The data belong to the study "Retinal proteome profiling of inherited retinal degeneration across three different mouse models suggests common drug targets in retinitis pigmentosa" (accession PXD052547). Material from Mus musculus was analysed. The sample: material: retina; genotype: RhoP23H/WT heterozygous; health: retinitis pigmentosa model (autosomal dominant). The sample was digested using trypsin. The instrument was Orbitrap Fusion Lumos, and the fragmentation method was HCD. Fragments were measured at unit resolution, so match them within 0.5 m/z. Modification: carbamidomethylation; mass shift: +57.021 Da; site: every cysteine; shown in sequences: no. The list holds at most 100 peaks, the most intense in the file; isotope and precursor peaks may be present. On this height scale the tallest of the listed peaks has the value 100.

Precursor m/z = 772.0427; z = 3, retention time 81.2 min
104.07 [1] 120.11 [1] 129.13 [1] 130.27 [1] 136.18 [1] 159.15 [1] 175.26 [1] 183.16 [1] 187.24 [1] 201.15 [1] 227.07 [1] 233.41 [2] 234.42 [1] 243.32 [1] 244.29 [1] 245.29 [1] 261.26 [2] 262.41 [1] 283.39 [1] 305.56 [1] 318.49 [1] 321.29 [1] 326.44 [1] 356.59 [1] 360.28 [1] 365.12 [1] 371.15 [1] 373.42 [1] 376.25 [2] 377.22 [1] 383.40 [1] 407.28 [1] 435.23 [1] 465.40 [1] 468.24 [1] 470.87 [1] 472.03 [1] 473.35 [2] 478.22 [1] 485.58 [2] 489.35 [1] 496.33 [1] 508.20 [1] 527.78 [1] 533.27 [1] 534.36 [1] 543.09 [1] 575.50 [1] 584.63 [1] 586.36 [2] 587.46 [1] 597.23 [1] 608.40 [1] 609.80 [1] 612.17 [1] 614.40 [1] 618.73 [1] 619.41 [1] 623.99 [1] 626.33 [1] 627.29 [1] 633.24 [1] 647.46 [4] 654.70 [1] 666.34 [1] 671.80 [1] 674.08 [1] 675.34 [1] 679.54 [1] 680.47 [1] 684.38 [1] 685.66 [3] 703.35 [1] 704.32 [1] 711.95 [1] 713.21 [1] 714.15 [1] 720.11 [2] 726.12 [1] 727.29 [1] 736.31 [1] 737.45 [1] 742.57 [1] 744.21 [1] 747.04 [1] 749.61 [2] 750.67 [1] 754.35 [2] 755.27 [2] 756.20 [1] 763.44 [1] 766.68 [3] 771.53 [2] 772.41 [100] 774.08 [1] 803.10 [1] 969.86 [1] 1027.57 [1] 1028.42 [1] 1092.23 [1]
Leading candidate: MEDPICENEILETLHAIASK selected as M+1, fairly high
Mods: only the fixed ones
Formula: C98H161N25O35S2
Theoretical neutral mass: 2312.1028 Da
Cleavages seen: 8 of 19
Source protein: Glycine dehydrogenase (decarboxylating), mitochondrial (Gldc, Q91W43)
Protein positions: 112-131
Protein's organism: Mus musculus
Residues the ladder does not order: M1-E2, C6-E7, N8-L11, E12-L14, A16-K20
Marked peaks: a2 233.41, b2 261.26, b3 376.25, b3 isotope 377.22, b4 473.35, y9²⁺ 485.58, y5 489.35, b5 586.36, b5 isotope 587.46, y6 626.33, y13²⁺ 720.11